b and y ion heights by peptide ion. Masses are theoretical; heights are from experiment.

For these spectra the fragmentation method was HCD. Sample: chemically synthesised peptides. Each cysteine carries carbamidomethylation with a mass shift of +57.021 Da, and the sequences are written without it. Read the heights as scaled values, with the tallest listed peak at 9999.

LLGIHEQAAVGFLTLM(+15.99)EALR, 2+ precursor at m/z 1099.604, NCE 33
    175.119,4780 = y1
    227.175,2983 = b2
    284.197,5864 = b3
    359.240,2636 = y3
    488.283,762 = y4
    534.340,8227 = b5
    663.382,9999 = b6
    791.441,5493 = b7
    849.450,1888 = y7
    862.478,6718 = b8
    901.467,4077 = y16 2+
    933.515,6889 = b9
    1032.584,4348 = b10
    1043.062,970 = y19 2+
    1166.624,9066 = y10
    1265.692,4492 = y11
    1336.729,3689 = y12
    1407.766,2844 = y13
    1535.825,2132 = y14

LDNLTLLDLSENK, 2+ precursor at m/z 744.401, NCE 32
    147.113,639 = y1
    229.118,3413 = b2
    261.156,2517 = y2
    343.161,8417 = b3
    390.198,1038 = y3
    456.245,1122 = b4
    466.258,50 = y8 2+
    477.230,3642 = y4
    557.293,1039 = b5
    590.314,3354 = y5
    670.377,643 = b6
    705.341,4929 = y6
    783.461,199 = b7
    818.425,6201 = y7
    898.488,191 = b8
    931.509,5927 = y8
    1032.557,9999 = y9
    1145.641,1404 = y10
    1227.647,59 = b11
    1259.684,1174 = y11
    1374.711,910 = y12

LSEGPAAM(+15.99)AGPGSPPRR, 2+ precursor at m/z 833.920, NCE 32
    175.119,5151 = y1
    201.123,893 = b2
    525.326,2118 = y4
    640.830,1760 = y13 2+
    669.341,9999 = y14 2+
    733.862,1509 = y15 2+
    766.432,1684 = y7
    777.378,1094 = y16 2+
    823.453,1099 = y8
    894.490,898 = y9
    1142.515,724 = b13

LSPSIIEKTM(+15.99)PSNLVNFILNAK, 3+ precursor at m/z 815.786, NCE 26
    201.123,2812 = b2
    218.150,553 = y2
    298.176,1874 = b3
    332.193,1326 = y3
    385.208,735 = b4
    445.277,1981 = y4
    498.292,841 = b5
    558.361,1068 = y5
    611.376,617 = b6
    665.380,5111 = y12 2+
    705.429,1450 = y6
    707.866,1060 = b13 2+
    764.408,1638 = b14 2+
    819.472,7057 = y7
    853.469,1340 = y15 2+
    917.990,5084 = y16 2+
    918.541,5535 = y8
    944.498,541 = b17 2+
    974.532,9999 = y17 2+
    1031.074,5589 = y18 2+
    1074.590,3736 = y19 2+
    1114.603,737 = b20 2+
    1123.117,6816 = y20 2+
    1145.668,1778 = y10
    1166.633,1167 = y21 2+
    1329.753,2750 = y12

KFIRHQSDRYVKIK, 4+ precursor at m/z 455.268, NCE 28
    147.113,2359 = y1
    260.197,544 = y2
    449.256,2356 = b7 2+
    461.279,307 = y7 2+
    514.967,2334 = y12 3+
    520.292,401 = b12 3+
    557.986,7133 = b13 3+
    563.990,9999 = y13 3+
    568.825,287 = y9 2+
    584.820,355 = b9 2+
    715.886,1542 = b11 2+
    779.934,577 = b12 2+

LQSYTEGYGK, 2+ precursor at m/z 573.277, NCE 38
    147.113,1749 = y1
    204.134,6708 = y2
    242.150,5351 = b2
    327.658,56 = y6 2+
    329.182,894 = b3
    367.198,4375 = y3
    424.219,9999 = y4
    553.262,4321 = y5
    654.309,5170 = y6
    817.373,1930 = y7
    904.405,6313 = y8
    1032.463,344 = y9